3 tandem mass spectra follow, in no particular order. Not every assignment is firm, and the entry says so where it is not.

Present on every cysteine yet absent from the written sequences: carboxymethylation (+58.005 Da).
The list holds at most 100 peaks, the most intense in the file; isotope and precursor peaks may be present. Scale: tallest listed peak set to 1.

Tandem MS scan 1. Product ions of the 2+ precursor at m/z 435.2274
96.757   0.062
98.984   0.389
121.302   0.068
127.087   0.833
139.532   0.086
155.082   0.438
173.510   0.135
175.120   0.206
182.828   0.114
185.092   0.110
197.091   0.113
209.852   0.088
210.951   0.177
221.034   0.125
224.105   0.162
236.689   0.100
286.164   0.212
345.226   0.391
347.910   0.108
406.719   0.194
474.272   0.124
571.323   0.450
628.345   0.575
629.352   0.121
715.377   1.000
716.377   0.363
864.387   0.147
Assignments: 127.087: a2, 155.082: b2, 175.120: y1, 185.092: int(PS), 224.105: b3-H2O, 286.164: y5 2+, 345.226: y3, 406.719: y8 2+, 474.272: y4, 571.323: y5, 628.345: y6, 629.352: y6 iso1, 715.377: y7, 716.377: y7 iso1
Peptide candidates:
1) GPSGPQ(+0.98)GLR: 99%
Precursor error: -0.0 ppm
Explained intensity: 75%
Measured neutral mass: 868.440 Da

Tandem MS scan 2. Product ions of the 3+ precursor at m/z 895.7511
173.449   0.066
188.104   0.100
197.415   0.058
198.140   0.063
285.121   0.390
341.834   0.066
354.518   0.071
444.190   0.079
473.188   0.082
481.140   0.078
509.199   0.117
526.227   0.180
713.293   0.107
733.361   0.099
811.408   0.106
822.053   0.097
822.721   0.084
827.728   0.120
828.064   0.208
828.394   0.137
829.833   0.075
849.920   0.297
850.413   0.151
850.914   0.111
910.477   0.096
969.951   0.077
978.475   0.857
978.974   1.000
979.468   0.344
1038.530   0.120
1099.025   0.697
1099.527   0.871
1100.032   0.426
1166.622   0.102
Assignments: 969.951: y16-NH3 2+, 978.475: b9
Peptide candidates:
1) TVYSGGYHLGDSHVVTYMDYYKK via the M+2 peak: 30%
2) HFGM(+15.99)PASRHFGMPASRHFGMPASR: 10%
More than one sequence is compatible with the scan.
Measured neutral mass: 2684.231 Da (M+2 peak)

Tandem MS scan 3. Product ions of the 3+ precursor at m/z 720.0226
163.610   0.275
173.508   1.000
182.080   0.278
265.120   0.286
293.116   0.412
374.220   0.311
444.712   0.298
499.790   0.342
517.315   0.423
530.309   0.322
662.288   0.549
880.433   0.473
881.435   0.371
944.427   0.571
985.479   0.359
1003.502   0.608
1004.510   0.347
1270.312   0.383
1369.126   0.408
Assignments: 662.288: y6, 880.433: y9-CH4SO, 881.435: y9-CH4SO iso1, 944.427: y9, 985.479: b13-H2O, 1003.502: b13, 1004.510: b13 iso1
Peptide candidates:
1) GPVGGQGPAGPAGPLGPQGPM(+15.99)GER via the M+1 peak: 50%
2) GPVGGQGPAGPAGPLGPQGP(+15.99)MGER via the M+1 peak: 5%
Localization is not certain.
Measured neutral mass: 2157.046 Da (M+1 peak)

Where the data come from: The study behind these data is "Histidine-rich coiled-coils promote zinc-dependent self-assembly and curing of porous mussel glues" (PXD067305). The sample under study is from Mytilus edulis. The study examines a histidine-rich mussel foot protein (mefp-12) and its role in zinc-dependent assembly and curing of mussel adhesive plaques. Gel bands of mussel glue proteins were analysed by proteomics to identify proteins. Gel bands reduced with DTT, alkylated with iodoacetic acid, trypsin digested; nano-LC on Acclaim PepMap C18, 3 h 2-35% acetonitrile gradient; Orbitrap Fusion, MS1 120,000 resolution, HCD MS2 at top speed. The peptides result from digestion with trypsin. Spectra from Orbitrap Fusion.